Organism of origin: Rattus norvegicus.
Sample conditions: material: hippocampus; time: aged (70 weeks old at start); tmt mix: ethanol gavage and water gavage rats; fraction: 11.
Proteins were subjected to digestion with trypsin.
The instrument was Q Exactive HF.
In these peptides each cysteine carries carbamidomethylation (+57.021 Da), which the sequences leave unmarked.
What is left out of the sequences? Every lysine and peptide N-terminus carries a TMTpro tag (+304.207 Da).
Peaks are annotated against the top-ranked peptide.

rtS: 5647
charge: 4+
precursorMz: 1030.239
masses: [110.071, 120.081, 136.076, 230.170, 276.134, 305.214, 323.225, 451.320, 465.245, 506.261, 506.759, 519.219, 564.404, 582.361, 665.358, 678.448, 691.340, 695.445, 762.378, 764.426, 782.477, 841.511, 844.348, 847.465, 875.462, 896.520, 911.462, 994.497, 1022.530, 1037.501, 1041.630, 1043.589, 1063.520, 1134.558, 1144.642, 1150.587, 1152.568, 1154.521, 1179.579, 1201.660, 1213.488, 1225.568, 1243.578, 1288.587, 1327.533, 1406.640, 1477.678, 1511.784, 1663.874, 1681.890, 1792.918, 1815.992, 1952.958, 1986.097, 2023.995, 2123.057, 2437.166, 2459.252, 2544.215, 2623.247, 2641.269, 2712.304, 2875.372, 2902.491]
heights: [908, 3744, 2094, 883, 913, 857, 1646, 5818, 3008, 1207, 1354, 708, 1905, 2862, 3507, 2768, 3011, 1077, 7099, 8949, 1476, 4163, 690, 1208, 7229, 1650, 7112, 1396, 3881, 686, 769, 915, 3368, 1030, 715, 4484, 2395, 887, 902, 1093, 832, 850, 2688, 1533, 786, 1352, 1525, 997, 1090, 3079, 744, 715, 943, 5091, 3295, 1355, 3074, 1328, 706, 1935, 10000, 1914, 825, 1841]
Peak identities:
* 451.320 = y1
* 564.404 = y2
* 678.448 = y3
* 841.511 = y4
* 1041.630 = y6
* 1201.660 = y7
* 1792.918 = y13
* 1952.958 = y14
* 2023.995 = y15
* 2123.057 = y16
* 2544.215 = y20
* 2641.269 = y21
* 2712.304 = y22
* 2875.372 = y23
* 665.358 = b3
* 764.426 = b4
* 911.462 = b5
* 1243.578 = b8
* 1406.640 = b9
* 1477.678 = b10
* 1134.558 = y17-18^2+
* 2623.247 = y21-18
* 847.465 = b5-64
* 994.497 = b6-18
* 1154.521 = b7-18
* 1179.579 = b8-64
* 1225.568 = b8-18
* 519.219 = int(PSGNY)
* 136.076 = Y immonium
* 305.214 = tag ion
Best match: SSWVM[+15.9949]TCAYAPSGNYVACGGLDNICSIYNLK, carrying a sodium ion in place of a proton (+21.982 Da) at an undetermined site, probability 0.90
Measured neutral mass: 4116.927 Da